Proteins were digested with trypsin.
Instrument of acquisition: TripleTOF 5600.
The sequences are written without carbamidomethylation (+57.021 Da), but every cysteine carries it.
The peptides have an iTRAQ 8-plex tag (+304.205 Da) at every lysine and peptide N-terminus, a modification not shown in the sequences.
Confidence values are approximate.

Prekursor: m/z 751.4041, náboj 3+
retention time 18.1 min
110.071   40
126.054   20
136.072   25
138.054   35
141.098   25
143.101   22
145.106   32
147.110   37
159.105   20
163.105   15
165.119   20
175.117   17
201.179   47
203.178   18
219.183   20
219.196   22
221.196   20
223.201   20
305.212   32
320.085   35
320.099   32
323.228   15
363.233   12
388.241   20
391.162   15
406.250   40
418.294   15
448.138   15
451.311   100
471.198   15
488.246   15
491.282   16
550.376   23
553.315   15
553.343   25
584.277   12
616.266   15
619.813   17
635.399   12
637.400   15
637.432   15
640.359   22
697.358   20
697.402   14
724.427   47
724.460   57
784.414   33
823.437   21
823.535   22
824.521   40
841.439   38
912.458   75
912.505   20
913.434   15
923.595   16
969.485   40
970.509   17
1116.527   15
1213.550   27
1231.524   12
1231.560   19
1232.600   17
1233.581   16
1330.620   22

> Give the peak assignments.
y1 +K at 451.311 | y2 +V at 550.376 | y4 +SS at 724.460 | y5 +V at 823.535 | b3 +TFS at 640.359 | b5 +GS at 784.414 | b6 +G at 841.439 | b7 +A at 912.458 | b8 +G at 969.485 | b9 +M(+15.99) at 1116.527 | b10 +D at 1231.560 | b11 +V at 1330.620 | b6-H2O at 823.437 | b10-H2O at 1213.550 | tag ion at 305.212

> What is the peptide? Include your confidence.
1. TFSGSGAGM(+15.99)DVVVSSVK	0.99